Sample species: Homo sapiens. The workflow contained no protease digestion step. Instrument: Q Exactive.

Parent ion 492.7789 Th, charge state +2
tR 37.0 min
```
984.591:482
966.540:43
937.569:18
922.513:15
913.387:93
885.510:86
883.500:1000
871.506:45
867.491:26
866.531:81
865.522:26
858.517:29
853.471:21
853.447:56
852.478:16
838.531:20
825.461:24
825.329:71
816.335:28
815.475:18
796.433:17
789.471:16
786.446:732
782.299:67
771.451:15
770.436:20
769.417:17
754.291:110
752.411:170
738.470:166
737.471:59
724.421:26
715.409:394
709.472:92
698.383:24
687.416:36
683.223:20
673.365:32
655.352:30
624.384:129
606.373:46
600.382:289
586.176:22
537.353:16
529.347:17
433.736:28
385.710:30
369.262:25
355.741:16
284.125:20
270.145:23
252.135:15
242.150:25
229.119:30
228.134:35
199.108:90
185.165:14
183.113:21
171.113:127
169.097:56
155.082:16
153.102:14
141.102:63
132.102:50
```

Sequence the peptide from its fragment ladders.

From precursor m/z 492.7789 and charge 2+, the neutral mass comes to 983.543 Da.

Starting from water plus a proton (19.018), the y series reads from the C-terminus:
y1 132.102: +113.084 = L/I
y? 529.347: +397.245 = a gap that this step does not resolve
y? 600.382: +71.035 = A
y? 715.409: +115.027 = D
y? 786.446: +71.037 = A
y? 883.500: +97.054 = P
What is left from the last y ion to MH+: 101.05 = T

Reading from the N-terminal end, the b series starts at a proton (1.007):
b2 199.108: +198.101 = a gap that could be P + T
b3 270.145: +71.037 = A
b? 853.447: +583.302 = a gap that this step does not resolve
Mass difference, last b ion to MH+ minus H2O: 113.09 = L/I

So far the sequence reads TPADA(397.245 Da)L, with masses in place of the unread parts. Read L as L or I.

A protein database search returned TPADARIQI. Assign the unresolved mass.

RIQ weighs 397.244, for the gap of 397.245.
Its calculated mass is 983.540 Da, and the precursor gives 983.543.

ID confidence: high
Annotated peaks: 132.102 y1, 141.102 internal PA-CO, 169.097 internal PA, 171.113 a2, 199.108 b2, 242.150 a3, 252.135 b3-H2O, 270.145 b3, 284.125 internal PAD, 433.736 y8-NH3^2, 529.347 y4, 600.382 y5, 698.383 y6-NH3, 715.409 y6, 769.417 y7-NH3, 786.446 y7, 825.461 a8, 853.447 b8, 883.500 y8